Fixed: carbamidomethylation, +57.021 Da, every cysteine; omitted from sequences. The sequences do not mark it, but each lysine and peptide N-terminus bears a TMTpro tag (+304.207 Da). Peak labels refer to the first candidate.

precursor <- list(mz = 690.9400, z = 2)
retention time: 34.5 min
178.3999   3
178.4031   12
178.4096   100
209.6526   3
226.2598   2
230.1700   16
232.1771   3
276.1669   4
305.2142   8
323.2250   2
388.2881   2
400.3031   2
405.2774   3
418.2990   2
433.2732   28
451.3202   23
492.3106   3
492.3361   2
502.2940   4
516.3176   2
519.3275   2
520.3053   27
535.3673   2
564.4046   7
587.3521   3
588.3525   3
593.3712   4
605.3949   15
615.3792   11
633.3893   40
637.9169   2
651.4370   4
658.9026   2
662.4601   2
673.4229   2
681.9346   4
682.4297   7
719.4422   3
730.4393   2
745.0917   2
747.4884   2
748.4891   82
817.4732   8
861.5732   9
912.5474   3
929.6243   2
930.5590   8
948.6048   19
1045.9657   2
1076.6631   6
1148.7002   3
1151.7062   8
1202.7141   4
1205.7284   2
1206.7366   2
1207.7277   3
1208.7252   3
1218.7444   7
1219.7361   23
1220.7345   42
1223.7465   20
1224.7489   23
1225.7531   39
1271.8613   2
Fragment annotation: 748.4891: y4+; 633.3893: b3+; 433.2732: b1+; 520.3053: b2+; 451.3202: y1+; 948.6048: y6+; 605.3949: a3+; 615.3792: b3-H2O+; 861.5732: y5+; 817.4732: b5+; 305.2142: whole tag; 930.5590: b6+; 564.4046: y2+; 682.4297: precursor-NH3++; 681.9346: precursor-H2O++; 502.2940: b2-H2O+; 651.4370: y3+; 912.5474: b6-H2O+; 492.3106: a2+; 405.2774: a1+; 730.4393: b4+
Peptide: QSLPSLK (confidence 99%)
PTMs: only the fixed ones
Mass error: +1.5 ppm
Matched intensity: 46%
Bond coverage: 6 of 6
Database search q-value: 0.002
Protein match: Utrophin (UTRN, P46939)
Order not fixed by the main ion series: none

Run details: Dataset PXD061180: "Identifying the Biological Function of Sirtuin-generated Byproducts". Sampled organism(s): Homo sapiens. Sample details: strain: HCT116; material: cell lysate; extract: soluble fraction after 48-58 °C heat gradient; multiplexed treatments: water control, O-acetyl-ADP-ribose, ADP-ribose, nicotinamide, NAD, AMP (1 mM each). Digested with trypsin. Spectra were recorded on Orbitrap Fusion Lumos using HCD fragmentation.